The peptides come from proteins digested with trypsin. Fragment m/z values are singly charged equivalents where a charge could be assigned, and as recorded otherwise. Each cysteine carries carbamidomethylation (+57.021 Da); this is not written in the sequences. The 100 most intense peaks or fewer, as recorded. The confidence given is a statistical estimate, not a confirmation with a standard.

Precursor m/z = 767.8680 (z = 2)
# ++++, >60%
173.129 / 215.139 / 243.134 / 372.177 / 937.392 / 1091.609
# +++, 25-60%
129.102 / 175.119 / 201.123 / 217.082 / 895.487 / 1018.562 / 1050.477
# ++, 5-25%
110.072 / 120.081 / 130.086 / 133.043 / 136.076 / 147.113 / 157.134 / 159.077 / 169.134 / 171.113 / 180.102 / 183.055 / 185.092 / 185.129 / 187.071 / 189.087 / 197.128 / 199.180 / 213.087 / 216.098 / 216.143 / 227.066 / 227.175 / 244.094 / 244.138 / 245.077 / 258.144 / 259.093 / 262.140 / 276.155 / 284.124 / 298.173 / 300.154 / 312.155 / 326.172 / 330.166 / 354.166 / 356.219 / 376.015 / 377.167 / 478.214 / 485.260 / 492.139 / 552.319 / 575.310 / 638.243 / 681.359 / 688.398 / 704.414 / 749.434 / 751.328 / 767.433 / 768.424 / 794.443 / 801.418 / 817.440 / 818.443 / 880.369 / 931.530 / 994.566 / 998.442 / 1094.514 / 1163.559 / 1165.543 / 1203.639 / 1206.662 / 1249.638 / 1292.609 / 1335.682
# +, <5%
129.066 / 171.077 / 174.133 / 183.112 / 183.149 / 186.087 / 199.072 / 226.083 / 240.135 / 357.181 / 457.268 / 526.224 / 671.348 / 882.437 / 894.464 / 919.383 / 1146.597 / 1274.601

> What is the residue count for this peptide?
It has 13 residues.

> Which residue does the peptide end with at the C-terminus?
That is lysine (K).

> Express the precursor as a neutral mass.
The expression (m/z − 1.00728) × 2 evaluates to 1533.721 Da.

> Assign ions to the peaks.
[(147.113, "y(1)"), (262.140, "y(2)"), (377.167, "y(3)"), (478.214, "y(4)"), (638.243, "y(5)"), (751.328, "y(6)"), (880.369, "y(7)"), (937.392, "y(8)"), (1050.477, "y(9)"), (1163.559, "y(10)"), (1292.609, "y(11)"), (243.134, "b(2)"), (372.177, "b(3)"), (485.260, "b(4)"), (129.102, "y(1)-H2O"), (130.086, "y(1)-NH3"), (919.383, "y(8)-H2O"), (1274.601, "y(11)-H2O"), (354.166, "b(3)-H2O"), (215.139, "a(2)"), (457.268, "a(4)"), (300.154, "int(LGE)"), (356.219, "int(ELL)"), (492.139, "int(CTDD)"), (133.043, "imm C(cam)"), (216.143, "a(2) isotope"), (244.138, "b(2) isotope")]

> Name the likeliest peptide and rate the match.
{"IEELLGELCTDDK": "high"}